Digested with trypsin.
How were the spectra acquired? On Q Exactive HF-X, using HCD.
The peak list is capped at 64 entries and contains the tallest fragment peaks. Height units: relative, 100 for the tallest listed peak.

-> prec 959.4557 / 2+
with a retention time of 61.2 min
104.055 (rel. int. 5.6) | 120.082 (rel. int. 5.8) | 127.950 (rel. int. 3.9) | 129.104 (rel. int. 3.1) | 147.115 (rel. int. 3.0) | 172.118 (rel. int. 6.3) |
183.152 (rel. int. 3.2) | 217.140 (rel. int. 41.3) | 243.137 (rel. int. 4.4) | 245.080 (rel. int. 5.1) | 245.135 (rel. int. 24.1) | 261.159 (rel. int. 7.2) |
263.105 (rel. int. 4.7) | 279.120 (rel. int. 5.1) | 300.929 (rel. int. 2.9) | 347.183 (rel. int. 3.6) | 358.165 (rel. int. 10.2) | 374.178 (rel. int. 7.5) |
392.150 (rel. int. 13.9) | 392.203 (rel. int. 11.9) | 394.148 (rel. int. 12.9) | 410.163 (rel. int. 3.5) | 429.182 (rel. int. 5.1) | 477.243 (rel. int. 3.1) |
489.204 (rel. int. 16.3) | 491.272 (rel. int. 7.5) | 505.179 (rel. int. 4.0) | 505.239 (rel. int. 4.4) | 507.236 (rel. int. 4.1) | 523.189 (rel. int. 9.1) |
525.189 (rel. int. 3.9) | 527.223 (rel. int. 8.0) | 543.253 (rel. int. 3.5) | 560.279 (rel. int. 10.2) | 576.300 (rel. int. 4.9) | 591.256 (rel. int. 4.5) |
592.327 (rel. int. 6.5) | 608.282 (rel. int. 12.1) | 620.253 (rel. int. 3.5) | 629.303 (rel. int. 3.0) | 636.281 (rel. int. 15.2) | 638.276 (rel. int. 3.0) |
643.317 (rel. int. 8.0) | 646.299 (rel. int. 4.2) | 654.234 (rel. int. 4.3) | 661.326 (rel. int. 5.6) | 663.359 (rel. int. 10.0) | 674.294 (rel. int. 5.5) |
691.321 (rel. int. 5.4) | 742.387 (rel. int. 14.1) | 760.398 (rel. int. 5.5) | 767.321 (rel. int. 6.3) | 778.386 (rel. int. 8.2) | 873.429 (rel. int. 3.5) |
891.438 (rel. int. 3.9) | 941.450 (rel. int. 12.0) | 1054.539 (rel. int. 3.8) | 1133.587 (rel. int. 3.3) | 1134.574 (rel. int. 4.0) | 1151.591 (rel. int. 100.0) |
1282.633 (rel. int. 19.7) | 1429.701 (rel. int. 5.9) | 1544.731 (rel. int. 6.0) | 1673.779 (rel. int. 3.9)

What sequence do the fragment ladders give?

For precursor m/z 959.4557 and charge 2+: neutral mass 1916.897 Da.

y series | from C-terminus | start H2O + H+ (19.018):
y1 147.115: +128.097 = K
y2 261.159: +114.044 = N
y3 392.203: +131.044 = M
y4 491.272: +99.069 = V
y5 592.327: +101.055 = T
y6 663.359: +71.032 = A
y7 778.386: +115.027 = D
y8 941.450: +163.064 = Y
y9 1054.539: +113.089 = L/I
y10 1151.591: +97.052 = P
y11 1282.633: +131.042 = M
y12 1429.701: +147.068 = F
y13 1544.731: +115.030 = D
y14 1673.779: +129.048 = E
Difference between MH+ and the last y ion: 244.13 = possibly F + P, or L/I + M

b-ion series, N-terminus onward, starting at 1.007 (a proton):
b2 245.135: +244.128 = possibly F + P, or L/I + M
b3 374.178: +129.043 = E
b4 489.204: +115.026 = D
b5 636.281: +147.077 = F
b6 767.321: +131.040 = M

Combined: [gap 244.128]EDFMPLYDATVMNK. These steps give only the mass of each gap. Leu and Ile weigh the same, so both are written L.

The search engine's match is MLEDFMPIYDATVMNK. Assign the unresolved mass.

The gap of 244.128 is ML, calculated 244.125.
Whole peptide: calculated 1916.872 Da, measured 1916.897.

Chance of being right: 0.99
Peaks accounted for:
| m/z | ion |
|---|---|
| 104.06 | immonium M |
| 120.08 | immonium F |
| 129.10 | y1-18 |
| 147.12 | y1 |
| 217.14 | a2 |
| 243.14 | LE internal |
| 245.08 | ED internal |
| 245.14 | b2 |
| 261.16 | y2 |
| 263.11 | DF internal |
| 279.12 | FM internal |
| 358.17 | LED internal |
| 374.18 | b3 |
| 392.15 | EDF internal |
| 392.20 | y3 |
| 394.15 | DFM internal |
| 489.20 | b4 |
| 491.27 | y4 |
| 505.24 | LEDF internal |
| 523.19 | EDFM internal |
| 560.28 | PIYDA internal |
| 576.30 | y10^2+ |
| 592.33 | y5 |
| 608.28 | a5 |
| 636.28 | b5 |
| 661.33 | PIYDAT internal |
| 663.36 | y6 |
| 767.32 | b6 |
| 778.39 | y7 |
| 941.45 | y8 |
| 1054.54 | y9 |
| 1133.59 | y10-18 |
| 1134.57 | y10-17 |
| 1151.59 | y10 |
| 1282.63 | y11 |
| 1429.70 | y12 |
| 1544.73 | y13 |
| 1673.78 | y14 |